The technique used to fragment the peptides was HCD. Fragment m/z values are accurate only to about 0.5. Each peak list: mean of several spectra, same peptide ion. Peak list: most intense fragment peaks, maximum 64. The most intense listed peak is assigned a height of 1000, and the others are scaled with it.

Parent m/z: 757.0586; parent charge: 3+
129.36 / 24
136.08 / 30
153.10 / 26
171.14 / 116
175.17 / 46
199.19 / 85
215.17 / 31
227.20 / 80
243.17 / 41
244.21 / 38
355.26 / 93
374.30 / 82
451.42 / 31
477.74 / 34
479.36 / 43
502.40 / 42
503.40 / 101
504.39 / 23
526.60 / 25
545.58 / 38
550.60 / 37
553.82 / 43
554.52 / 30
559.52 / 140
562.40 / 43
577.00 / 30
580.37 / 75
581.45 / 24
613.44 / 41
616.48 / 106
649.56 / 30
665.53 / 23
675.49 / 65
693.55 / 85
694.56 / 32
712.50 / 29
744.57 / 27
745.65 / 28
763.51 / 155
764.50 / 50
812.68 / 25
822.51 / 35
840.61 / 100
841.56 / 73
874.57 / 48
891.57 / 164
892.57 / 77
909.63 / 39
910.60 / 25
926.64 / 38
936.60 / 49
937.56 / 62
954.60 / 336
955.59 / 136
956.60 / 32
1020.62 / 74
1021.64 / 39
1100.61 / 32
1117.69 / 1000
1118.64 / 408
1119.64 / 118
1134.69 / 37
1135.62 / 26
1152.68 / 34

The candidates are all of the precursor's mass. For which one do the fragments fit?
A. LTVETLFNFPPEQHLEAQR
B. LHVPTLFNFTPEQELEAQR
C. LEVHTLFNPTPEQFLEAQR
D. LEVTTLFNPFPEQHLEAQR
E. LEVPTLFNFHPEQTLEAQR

Pick C, LEVHTLFNPTPEQFLEAQR.

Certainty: 99%
Peaks accounted for: 175.17 is y1, 215.17 is a2, 243.17 is b2, 374.30 is y3, 479.36 is b4, 503.40 is y4, 504.39 is y4 M+1, 559.52 is y9++, 562.40 is b5-H2O, 577.00 is b10++, 580.37 is b5, 581.45 is b5 M+1, 616.48 is y5, 665.53 is a6, 675.49 is b6-H2O, 693.55 is b6, 694.56 is b6 M+1, 763.51 is y6, 764.50 is y6 M+1, 822.51 is b7-H2O, 840.61 is b7, 874.57 is y7-NH3, 891.57 is y7, 892.57 is y7 M+1, 926.64 is a8, 936.60 is b8-H2O, 937.56 is b8-NH3, 954.60 is b8, 955.59 is b8 M+1, 1020.62 is y8, 1021.64 is y8 M+1, 1100.61 is y9-NH3, 1117.69 is y9, 1118.64 is y9 M+1, 1134.69 is b10-H2O, 1135.62 is b10-H2O M+1, 1152.68 is b10